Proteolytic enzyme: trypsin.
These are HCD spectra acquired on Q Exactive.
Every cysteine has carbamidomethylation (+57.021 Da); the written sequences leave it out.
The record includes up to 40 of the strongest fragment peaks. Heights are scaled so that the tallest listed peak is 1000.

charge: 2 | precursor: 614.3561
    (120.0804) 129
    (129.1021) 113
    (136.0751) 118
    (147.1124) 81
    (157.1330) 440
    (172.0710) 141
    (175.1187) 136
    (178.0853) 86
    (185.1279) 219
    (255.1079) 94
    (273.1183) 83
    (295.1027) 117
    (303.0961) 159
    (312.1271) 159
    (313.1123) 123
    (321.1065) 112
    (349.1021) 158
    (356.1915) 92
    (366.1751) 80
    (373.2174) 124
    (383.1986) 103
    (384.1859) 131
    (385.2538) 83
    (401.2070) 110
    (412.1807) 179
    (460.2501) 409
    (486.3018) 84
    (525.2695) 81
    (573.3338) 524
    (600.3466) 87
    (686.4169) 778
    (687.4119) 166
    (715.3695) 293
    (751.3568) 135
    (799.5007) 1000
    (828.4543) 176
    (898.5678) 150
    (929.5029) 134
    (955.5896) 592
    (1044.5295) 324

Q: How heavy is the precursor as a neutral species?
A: The expression (m/z − 1.00728) × 2 evaluates to 1226.698 Da.

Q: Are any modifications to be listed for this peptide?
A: The answer is no.

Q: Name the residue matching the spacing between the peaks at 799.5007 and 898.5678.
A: A difference of 99.0671 is observed; it matches valine (V), residue mass 99.0684.

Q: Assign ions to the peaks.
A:
- 175.1187: y1
- 373.2174: y3
- 460.2501: y4
- 573.3338: y5
- 686.4169: y6
- 799.5007: y7
- 898.5678: y8
- 955.5896: y9
- 172.0710: b2
- 273.1183: b3
- 356.1915: y3-NH3
- 255.1079: b3-H2O
- 312.1271: b4-H2O
- 313.1123: b4-NH3
- 412.1807: b5-NH3
- 525.2695: b6-NH3

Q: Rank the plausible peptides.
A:
- NGTGVIIISPTR (0.99)

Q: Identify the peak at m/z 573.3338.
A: m/z 573.3338 is assigned as y5, that is, the last 5 residues (ISPTR), charge 1+.

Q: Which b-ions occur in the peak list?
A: b2 and b3.

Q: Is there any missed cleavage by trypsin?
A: None present.